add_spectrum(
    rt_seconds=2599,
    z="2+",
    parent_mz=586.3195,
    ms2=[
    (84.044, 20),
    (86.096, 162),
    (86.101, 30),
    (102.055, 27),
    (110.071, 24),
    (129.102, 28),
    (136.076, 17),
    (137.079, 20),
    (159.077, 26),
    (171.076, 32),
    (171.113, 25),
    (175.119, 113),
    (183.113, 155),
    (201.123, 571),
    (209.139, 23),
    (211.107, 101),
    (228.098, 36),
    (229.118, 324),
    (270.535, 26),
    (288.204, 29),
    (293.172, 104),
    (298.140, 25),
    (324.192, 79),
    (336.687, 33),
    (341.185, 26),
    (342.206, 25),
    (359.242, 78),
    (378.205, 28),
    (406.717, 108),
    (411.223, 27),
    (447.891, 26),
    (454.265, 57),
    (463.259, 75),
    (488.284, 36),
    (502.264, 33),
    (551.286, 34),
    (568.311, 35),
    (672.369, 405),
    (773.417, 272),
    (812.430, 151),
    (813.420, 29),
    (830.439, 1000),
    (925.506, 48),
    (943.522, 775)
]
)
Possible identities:
1. EVLGTSPEAIR, probability 99%
Mods: none
Chemical formula: C50H86N14O18
Precursor mass error: -0.0 ppm
Intensity explained: 89%
Bonds covered: 9 of 10
Order not shown by the fragments: E1-V2
What each peak is:
84.044 imm E-H2O
86.096 imm L/I
102.055 a1
159.077 internal GT
171.113 internal LG
175.119 y1
201.123 a2
211.107 b2-H2O
229.118 b2
288.204 y2
293.172 y5^2
298.140 internal PEA
324.192 b3-H2O
336.687 y6^2
342.206 b3
359.242 y3
378.205 y7-H2O^2
406.717 y8-H2O^2
411.223 internal PEAI
463.259 y9-H2O^2
488.284 y4
568.311 y5-NH3
672.369 y6
773.417 y7
812.430 y8-H2O
813.420 y8-NH3
830.439 y8
925.506 y9-H2O
943.522 y9

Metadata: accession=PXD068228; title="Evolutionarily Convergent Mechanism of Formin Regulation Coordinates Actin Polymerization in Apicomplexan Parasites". In terms of species, the sample is from Toxoplasma gondii ME49. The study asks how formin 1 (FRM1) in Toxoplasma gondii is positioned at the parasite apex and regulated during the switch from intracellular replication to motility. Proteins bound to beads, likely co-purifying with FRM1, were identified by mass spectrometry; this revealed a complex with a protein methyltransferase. Experimental condition: strain: ME49; extract: in-gel tryptic digest. enzyme=trypsin. The peptides were measured on Orbitrap Eclipse.